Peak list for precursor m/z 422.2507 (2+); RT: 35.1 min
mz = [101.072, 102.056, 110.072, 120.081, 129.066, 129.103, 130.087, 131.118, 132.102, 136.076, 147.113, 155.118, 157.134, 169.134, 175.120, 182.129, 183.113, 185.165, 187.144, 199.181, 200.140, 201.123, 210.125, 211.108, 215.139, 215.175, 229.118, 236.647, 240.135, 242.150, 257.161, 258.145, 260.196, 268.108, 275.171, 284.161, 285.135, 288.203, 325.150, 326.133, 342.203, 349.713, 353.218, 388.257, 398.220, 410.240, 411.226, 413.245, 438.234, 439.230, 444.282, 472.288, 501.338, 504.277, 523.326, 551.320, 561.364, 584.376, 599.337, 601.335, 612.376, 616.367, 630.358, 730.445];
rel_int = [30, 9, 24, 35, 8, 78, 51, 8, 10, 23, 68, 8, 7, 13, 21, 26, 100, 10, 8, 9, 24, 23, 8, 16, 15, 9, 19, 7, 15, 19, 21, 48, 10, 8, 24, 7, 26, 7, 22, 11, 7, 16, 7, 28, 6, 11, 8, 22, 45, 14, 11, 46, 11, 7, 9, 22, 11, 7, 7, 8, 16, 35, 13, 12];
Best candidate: QVDLLQK (prob. 0.99)
Modified residues: none
Theoretical neutral mass: 842.4862 Da
Precursor mass error: +0.8 ppm
Share of listed intensity explained: 47%
Cleavages seen: 5 of 6
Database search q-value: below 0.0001
Protein match: LD23155p (Rbpn-5, Q9W2M0)
Position in protein: 279-285
Observed mass: 842.487 Da
Matched peaks: 101.072 a1 | 129.103 y1-18 | 130.087 y1-17 | 147.113 y1 | 200.140 a2 | 210.125 b2-18 | 211.108 b2-17 | 257.161 y2-18 | 258.145 y2-17 | 275.171 y2 | 325.150 b3-18 | 326.133 b3-17 | 342.203 int. DLL | 349.713 y6-17^2+ | 388.257 y3 | 413.245 precursor-18^2+ | 438.234 b4-18 | 501.338 y4 | 551.320 b5-18 | 599.337 y5-17 | 616.367 y5

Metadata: Derived from Drosophila melanogaster. The sample was digested using trypsin. Instrument and fragmentation method: Q Exactive, HCD.